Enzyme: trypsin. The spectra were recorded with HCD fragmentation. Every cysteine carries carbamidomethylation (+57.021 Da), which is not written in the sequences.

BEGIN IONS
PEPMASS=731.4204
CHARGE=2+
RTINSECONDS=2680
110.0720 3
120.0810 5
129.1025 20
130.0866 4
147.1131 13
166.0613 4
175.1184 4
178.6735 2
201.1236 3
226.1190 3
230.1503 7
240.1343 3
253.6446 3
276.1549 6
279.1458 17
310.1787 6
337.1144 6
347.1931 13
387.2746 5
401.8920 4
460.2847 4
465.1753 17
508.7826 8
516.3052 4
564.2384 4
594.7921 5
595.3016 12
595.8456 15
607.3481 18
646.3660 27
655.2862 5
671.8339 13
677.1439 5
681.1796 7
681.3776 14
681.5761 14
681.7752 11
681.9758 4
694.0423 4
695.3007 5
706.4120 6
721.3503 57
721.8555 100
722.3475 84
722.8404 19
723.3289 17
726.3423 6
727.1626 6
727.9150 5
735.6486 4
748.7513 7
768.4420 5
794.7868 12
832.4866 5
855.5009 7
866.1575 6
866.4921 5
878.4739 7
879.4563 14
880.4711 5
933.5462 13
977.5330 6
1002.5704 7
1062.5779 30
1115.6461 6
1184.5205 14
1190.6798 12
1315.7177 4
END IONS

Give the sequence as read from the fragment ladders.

A neutral mass of 1460.826 Da follows from the precursor at m/z 731.4204 with charge 2+.

With water plus a proton (19.018) as the starting point, the y ladder from the C-terminus reads:
y1 147.1131: +128.0953 = K
y2 276.1549: +129.0418 = a mass that would fit E
y3 347.1931: +71.0382 = A
y4 460.2847: +113.0916 = L/I
y5 607.3481: +147.0634 = F
y6 706.4120: +99.0639 = V
y8 933.5462: +227.1342 = a gap (could be A + R, or L/I + N, or Q + V, in either order)
y9 1062.5779: +129.0317 = E
y10 1190.6798: +128.1019 = K
Whole peptide (MH+) minus the last y ion: 271.15 = a gap, not read here

b ions, from the N-terminus, starting at a proton (1.007):
b? 855.5009: +854.4936 = a gap, not read here
b? 1002.5704: +147.0695 = F
b? 1115.6461: +113.0757 = L/I
b? 1315.7177: +200.0716 = a gap (could be A + E, in either order)
Subtract the last b ion from the whole peptide (MH+, less water): 128.11 = K

Reading, N- to C-terminus: <271.15>KE<227.1342>VFLA<129.0418>K (unresolved stretches are given as masses). I and L are not distinguished.

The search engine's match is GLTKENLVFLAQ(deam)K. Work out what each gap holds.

GLT accounts for the 271.15 gap (calc. 271.153).
NL accounts for the 227.1342 gap (calc. 227.127).
Q(deam) accounts for the 129.0418 gap (calc. 129.043).
Total: 1460.824 Da calculated, 1460.826 Da from the precursor.

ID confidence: confident
Annotation:
  120.08 Imm-F
  129.10 y1-H2O
  130.09 y1-NH3
  147.11 y1
  276.15 y2
  347.19 y3
  460.28 y4
  595.85 y10(2+)
  607.35 y5
  646.37 y11(2+)
  706.41 y6
  855.50 b8
  933.55 y8
  1002.57 b9
  1062.58 y9
  1115.65 b10
  1190.68 y10
  1315.72 b12